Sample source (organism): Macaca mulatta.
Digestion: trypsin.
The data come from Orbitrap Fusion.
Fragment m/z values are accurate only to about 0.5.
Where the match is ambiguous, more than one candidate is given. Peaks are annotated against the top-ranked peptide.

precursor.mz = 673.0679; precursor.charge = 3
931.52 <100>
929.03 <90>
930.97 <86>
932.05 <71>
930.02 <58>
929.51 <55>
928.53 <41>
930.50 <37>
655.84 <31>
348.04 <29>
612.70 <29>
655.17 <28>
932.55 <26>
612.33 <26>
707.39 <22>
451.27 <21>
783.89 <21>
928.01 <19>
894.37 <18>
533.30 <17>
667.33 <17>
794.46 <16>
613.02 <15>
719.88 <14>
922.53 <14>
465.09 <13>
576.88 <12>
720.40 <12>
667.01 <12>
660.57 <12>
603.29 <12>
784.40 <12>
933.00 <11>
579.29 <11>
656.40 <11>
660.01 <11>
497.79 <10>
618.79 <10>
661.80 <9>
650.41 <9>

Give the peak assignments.
y1 451.27 | b3++ 497.79 | b4++ 533.30 | y2 579.29 | b6++ 612.70 | y3 650.41 | b7++ 655.84 | prec-H2O+++ 667.33 | y4 707.39 | b9++ 719.88 | b10++ 783.89 | y5 794.46

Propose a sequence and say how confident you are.
1. [+304.2071]-K[+304.2071]EQASASGAQK[+304.2071]	0.99

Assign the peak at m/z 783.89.
m/z 783.89 corresponds to b10++, i.e. the first 10 residues (KEQASASGAQ), charge 2+.

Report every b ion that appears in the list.
b3, b4, b6, b7, b9 and b10.

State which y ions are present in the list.
y1, y2, y3, y4 and y5.